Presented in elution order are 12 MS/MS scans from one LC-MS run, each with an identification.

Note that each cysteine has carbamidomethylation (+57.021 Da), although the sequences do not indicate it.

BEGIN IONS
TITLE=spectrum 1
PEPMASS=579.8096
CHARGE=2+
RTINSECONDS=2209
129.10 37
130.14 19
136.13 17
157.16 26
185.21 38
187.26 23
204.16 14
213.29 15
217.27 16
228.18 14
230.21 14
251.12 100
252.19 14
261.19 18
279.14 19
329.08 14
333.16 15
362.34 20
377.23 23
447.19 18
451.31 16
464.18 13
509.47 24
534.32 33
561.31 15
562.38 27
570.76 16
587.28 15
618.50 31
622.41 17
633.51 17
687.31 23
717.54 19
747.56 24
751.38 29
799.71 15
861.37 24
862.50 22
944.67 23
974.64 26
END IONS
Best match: IALNNVSGGEGK
Chance of being right: 99%
Cleavages seen: 8 of 11
Protein's organism: Deinococcus radiodurans
Explained peaks: {"204.16": "y2", "333.16": "y3", "447.19": "y5", "534.32": "y6", "633.51": "y7", "747.56": "y8", "861.37": "y9", "974.64": "y10", "185.21": "b2", "129.10": "y1-H2O", "187.26": "y2-NH3", "509.47": "b5-NH3", "751.38": "b8-H2O", "157.16": "a2", "570.76": "parent-H2O(2+)"}

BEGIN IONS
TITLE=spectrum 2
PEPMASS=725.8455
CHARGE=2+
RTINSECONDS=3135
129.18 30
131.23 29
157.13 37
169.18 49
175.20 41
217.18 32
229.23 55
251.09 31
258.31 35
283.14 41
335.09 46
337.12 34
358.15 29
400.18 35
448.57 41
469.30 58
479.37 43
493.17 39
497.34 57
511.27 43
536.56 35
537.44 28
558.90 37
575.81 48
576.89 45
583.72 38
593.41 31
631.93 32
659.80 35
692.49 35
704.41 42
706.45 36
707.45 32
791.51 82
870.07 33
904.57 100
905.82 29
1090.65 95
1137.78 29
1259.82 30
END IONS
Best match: ASTTGEIVLEDCR
Chance of being right: 99%
Cleavages seen: 5 of 12
Protein's organism: Deinococcus radiodurans
Explained peaks: {"175.20": "y1", "692.49": "y5", "791.51": "y6", "904.57": "y7", "1090.65": "y9", "157.13": "y1-H2O", "400.18": "b5-H2O", "131.23": "a2"}

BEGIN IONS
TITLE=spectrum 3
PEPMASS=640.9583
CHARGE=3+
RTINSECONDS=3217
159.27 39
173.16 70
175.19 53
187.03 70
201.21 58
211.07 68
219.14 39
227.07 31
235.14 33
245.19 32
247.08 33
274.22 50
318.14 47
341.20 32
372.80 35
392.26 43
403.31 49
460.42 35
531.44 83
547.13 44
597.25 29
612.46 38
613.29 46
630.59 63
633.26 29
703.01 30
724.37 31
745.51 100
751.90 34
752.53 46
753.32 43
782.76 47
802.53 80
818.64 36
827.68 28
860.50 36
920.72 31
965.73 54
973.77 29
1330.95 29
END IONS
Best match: MDATAQELEEERDEVR
Chance of being right: 90%
Cleavages seen: 9 of 15
Protein's organism: Deinococcus radiodurans
Explained peaks: {"175.19": "y1", "274.22": "y2", "403.31": "y3", "531.44": "y8(2+)", "392.26": "y9(3+)", "751.90": "y12(2+)", "802.53": "y13(2+)", "597.25": "y15(3+)", "247.08": "b2", "318.14": "b3", "860.50": "b8", "219.14": "a2"}

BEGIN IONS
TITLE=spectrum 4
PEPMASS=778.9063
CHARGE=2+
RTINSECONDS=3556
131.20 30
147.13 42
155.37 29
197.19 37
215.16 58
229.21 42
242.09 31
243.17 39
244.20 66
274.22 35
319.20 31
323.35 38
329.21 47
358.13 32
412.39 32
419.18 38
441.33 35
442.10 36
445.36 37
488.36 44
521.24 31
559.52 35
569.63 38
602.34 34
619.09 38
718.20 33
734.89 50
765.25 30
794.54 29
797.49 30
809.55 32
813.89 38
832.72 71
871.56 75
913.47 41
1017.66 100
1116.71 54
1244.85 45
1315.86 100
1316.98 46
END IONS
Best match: LQAQVNAGELVDSGR
Chance of being right: 90%
Cleavages seen: 6 of 14
Protein's organism: Deinococcus radiodurans
Explained peaks: {"319.20": "y3", "832.72": "y8", "1017.66": "y10", "1116.71": "y11", "1244.85": "y12", "1315.86": "y13", "441.33": "b4", "1316.98": "y13 isotope"}

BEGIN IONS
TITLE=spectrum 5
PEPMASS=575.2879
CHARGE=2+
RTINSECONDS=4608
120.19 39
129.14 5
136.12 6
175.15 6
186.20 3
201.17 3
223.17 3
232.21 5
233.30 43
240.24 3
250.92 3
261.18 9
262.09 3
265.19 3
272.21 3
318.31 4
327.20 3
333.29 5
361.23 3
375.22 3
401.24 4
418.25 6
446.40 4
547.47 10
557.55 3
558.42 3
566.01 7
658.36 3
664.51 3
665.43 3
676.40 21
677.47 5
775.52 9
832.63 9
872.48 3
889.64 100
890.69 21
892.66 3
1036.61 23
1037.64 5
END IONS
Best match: LFGGVEEWGR
Chance of being right: 99%
Cleavages seen: 9 of 9
Protein's organism: Deinococcus radiodurans
Explained peaks: {"175.15": "y1", "232.21": "y2", "418.25": "y3", "547.47": "y4", "676.40": "y5", "775.52": "y6", "832.63": "y7", "889.64": "y8", "1036.61": "y9", "261.18": "b2", "318.31": "b3", "375.22": "b4", "401.24": "y3-NH3", "658.36": "y5-H2O", "872.48": "y8-NH3", "233.30": "a2", "446.40": "a5", "120.19": "immonium F", "677.47": "y5 isotope", "890.69": "y8 isotope", "1037.64": "y9 isotope"}

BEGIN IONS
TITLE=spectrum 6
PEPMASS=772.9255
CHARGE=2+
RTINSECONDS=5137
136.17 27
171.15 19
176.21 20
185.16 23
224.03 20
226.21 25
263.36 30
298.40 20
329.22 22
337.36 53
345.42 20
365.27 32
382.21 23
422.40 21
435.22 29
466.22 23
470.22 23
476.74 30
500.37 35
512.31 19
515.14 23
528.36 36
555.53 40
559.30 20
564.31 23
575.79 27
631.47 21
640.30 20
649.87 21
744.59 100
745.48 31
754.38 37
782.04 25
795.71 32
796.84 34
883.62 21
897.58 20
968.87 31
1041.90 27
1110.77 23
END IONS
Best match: AYAEAATALQPLLGR
Chance of being right: 90%
Cleavages seen: 5 of 14
Protein's organism: Deinococcus radiodurans
Explained peaks: {"345.42": "y3", "555.53": "y5", "796.84": "y7", "968.87": "y9", "1110.77": "y11", "435.22": "b4", "559.30": "b6-H2O", "136.17": "immonium Y"}

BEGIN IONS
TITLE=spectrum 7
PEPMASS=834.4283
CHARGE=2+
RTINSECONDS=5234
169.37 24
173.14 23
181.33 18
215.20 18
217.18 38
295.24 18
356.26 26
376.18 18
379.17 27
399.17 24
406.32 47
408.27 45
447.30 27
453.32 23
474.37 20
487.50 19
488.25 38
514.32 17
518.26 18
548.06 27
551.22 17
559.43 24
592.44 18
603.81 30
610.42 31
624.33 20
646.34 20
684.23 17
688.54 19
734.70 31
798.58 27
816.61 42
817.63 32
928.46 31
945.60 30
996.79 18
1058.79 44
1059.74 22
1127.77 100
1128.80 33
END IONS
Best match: IMYAMLQEGLASNVK
Chance of being right: 99%
Cleavages seen: 6 of 14
Protein's organism: Deinococcus radiodurans
Explained peaks: {"447.30": "y4", "518.26": "y5", "688.54": "y7", "945.60": "y9", "1058.79": "y10", "408.27": "b3", "610.42": "b5", "592.44": "b5-H2O", "217.18": "a2", "1059.74": "y10 isotope"}

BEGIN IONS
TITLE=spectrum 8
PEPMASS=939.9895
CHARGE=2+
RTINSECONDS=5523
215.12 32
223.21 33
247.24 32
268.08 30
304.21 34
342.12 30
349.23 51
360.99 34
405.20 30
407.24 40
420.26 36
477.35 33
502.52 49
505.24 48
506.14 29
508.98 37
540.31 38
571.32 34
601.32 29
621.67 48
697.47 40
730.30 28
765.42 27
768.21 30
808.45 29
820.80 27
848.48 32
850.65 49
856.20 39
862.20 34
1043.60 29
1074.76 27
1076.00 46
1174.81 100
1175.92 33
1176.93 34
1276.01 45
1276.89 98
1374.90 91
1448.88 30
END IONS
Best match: GYQGVVTPNIGNLDLYR
Chance of being right: 90%
Cleavages seen: 5 of 16
Protein's organism: Deinococcus radiodurans
Explained peaks: {"850.65": "y7", "1174.81": "y10", "1276.01": "y11", "1374.90": "y12", "349.23": "b3", "505.24": "b5", "1175.92": "y10 isotope"}

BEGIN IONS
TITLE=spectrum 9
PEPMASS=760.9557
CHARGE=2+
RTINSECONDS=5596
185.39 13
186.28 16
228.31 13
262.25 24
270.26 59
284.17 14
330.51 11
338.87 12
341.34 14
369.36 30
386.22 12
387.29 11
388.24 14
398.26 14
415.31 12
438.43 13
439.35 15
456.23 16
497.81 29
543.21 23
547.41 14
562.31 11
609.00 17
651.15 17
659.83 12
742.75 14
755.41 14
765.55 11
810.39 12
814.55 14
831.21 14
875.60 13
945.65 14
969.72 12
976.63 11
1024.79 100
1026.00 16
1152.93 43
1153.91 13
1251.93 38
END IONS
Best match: GVLVQPLEVLGATPK
Chance of being right: 90%
Cleavages seen: 4 of 14
Protein's organism: Deinococcus radiodurans
Explained peaks: {"814.55": "y8", "1024.79": "y10", "1152.93": "y11", "1251.93": "y12", "270.26": "b3", "369.36": "b4", "341.34": "a4", "1153.91": "y11 isotope"}

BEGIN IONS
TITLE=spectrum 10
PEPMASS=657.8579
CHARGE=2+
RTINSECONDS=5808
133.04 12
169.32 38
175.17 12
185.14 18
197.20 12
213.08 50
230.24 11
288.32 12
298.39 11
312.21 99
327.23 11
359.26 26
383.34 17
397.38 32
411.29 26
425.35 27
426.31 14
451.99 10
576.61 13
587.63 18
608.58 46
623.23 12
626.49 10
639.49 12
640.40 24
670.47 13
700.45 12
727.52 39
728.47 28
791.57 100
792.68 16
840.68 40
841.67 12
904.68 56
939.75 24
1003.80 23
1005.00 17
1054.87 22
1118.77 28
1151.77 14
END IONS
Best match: VPDVLGM[Oxidation]LDALR
Chance of being right: 99%
Cleavages seen: 9 of 11
Protein's organism: Deinococcus radiodurans
Explained peaks: {"175.17": "y1", "288.32": "y2", "359.26": "y3", "587.63": "y5", "791.57": "y7", "904.68": "y8", "1003.80": "y9", "1118.77": "y10", "608.58": "y11(2+)", "197.20": "b2", "312.21": "b3", "411.29": "b4", "169.32": "a2", "383.34": "a4", "792.68": "y7 isotope"}

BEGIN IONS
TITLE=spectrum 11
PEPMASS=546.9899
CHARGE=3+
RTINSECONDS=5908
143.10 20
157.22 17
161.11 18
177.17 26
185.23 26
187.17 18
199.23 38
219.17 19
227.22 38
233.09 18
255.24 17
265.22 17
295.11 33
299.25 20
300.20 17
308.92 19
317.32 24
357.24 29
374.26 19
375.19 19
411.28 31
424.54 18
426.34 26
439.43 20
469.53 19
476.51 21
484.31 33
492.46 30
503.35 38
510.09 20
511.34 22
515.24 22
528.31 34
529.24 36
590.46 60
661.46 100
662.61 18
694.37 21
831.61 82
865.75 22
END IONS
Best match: LLLVANALGIASEQAR
Chance of being right: 99%
Cleavages seen: 8 of 15
Protein's organism: Deinococcus radiodurans
Explained peaks: {"374.26": "y3", "503.35": "y4", "590.46": "y5", "661.46": "y6", "831.61": "y8", "227.22": "b2", "439.43": "b4", "865.75": "b9", "157.22": "y1-H2O", "492.46": "b5-H2O", "424.54": "b9-H2O(2+)", "199.23": "a2", "662.61": "y6 isotope"}

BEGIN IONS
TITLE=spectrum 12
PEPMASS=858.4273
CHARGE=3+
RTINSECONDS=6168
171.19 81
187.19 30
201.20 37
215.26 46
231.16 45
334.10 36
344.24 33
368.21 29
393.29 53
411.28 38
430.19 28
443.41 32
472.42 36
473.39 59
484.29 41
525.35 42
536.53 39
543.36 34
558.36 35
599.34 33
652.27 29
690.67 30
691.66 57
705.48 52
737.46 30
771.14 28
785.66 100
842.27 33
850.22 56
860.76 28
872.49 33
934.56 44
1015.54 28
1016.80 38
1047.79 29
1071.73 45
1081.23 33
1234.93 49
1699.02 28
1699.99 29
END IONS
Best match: VVTELFWPEHTGEDEVFGQVVR
Chance of being right: 90%
Cleavages seen: 5 of 21
Protein's organism: Deinococcus radiodurans
Explained peaks: {"187.19": "y3(2+)", "558.36": "y5", "705.48": "y6", "1699.02": "y15", "850.22": "y15(2+)", "1016.80": "y17(2+)", "411.28": "b4-H2O", "171.19": "a2", "1699.99": "y15 isotope"}

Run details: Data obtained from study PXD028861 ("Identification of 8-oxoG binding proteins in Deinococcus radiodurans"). Source organism: Deinococcus radiodurans R1 = ATCC 13939 = DSM 20539. Lysates were pulled down with biotinylated 8-oxoG or unmodified 24-mer RNA on streptavidin beads and eluted with high salt. The eluate was run briefly into SDS-PAGE and digested with trypsin in-gel. LC-MS/MS on Orbitrap, with Sequest HT spectral counting. Sample conditions: strain: R1 (ATCC 13939); material: whole-cell lysate; genotype: wild type; treatment: 8-oxoG-modified RNA bait; medium: TGY; time: harvested at OD600 0.8; extract: RNA affinity pull-down eluate. Digestion of the proteins employed trypsin. Precursor fragmentation: HCD. Fragment masses are of low resolution, good to about 0.5 m/z.